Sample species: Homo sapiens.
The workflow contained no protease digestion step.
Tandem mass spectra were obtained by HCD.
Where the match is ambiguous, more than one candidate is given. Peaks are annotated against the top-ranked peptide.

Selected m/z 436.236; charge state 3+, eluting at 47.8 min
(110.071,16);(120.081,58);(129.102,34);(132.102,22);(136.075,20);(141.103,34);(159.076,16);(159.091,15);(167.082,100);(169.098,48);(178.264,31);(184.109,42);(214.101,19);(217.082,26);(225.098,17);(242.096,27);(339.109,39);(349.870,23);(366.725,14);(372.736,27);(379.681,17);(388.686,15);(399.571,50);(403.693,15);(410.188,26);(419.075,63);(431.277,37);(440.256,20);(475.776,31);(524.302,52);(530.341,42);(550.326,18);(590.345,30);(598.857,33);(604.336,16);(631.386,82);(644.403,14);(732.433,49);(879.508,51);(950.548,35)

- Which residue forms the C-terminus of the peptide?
  The residue is lysine (K).

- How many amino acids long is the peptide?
  A total of 11 residues.

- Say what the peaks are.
  431.277 [y3 +QRK] | 530.341 [y4 +V] | 631.386 [y5 +T] | 732.433 [y6 +T] | 366.725 [y6++] | 879.508 [y7 +F] | 440.256 [y7++] | 950.548 [y8 +A] | 475.776 [y8++] | 524.302 [y9++ +P] | 349.870 [y9+++] | 129.102 [y1-H2O] | 242.096 [b2-H2O] | 410.188 [b4-H2O] | 120.081 [immonium F]

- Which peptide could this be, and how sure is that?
  QMPAFTTVQRK, firm, 99%